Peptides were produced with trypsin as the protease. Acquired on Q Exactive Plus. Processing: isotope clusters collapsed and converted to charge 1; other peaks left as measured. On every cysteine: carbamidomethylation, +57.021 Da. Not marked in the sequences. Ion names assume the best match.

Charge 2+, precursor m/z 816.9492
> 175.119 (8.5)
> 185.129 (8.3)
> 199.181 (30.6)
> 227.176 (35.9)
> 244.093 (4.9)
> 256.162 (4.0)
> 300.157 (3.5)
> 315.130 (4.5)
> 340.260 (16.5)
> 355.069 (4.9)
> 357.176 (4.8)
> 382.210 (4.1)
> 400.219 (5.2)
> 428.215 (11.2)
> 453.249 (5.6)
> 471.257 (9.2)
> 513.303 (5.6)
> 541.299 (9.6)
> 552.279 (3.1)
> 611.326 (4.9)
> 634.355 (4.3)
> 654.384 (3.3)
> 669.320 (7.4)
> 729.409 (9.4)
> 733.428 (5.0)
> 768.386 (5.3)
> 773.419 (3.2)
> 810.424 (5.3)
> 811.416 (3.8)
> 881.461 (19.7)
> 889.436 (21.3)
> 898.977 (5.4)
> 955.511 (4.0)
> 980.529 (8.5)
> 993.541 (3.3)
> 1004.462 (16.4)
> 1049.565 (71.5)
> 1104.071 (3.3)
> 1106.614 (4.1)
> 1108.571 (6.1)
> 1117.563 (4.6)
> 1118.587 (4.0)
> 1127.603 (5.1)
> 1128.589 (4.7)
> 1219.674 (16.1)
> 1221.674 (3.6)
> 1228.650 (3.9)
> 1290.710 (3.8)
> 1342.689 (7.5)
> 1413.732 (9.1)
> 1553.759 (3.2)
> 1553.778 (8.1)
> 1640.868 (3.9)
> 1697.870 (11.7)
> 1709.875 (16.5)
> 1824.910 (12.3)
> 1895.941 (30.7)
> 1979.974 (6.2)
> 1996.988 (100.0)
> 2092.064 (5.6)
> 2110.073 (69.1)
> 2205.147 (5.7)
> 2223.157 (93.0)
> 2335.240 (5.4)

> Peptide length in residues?
17 residues.

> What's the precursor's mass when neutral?
The m/z less the proton mass (1.00728), all multiplied by 2, is 1631.884 Da.

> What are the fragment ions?
669.320: y6; 768.386: y7; 881.461: y8; 1049.565: y10; 1219.674: y12; 1290.710: y13; 185.129: b2; 256.162: b3; 471.257: b6; 453.249: b6-H2O

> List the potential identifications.
AIASAGLPALVSNSFSK - 99%

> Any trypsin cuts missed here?
Zero.

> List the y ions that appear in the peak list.
y6, y7, y8, y10, y12 and y13.

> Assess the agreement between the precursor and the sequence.
-2.7 ppm, based on a calculated m/z of 816.9514.

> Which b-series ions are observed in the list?
b2, b3 and b6.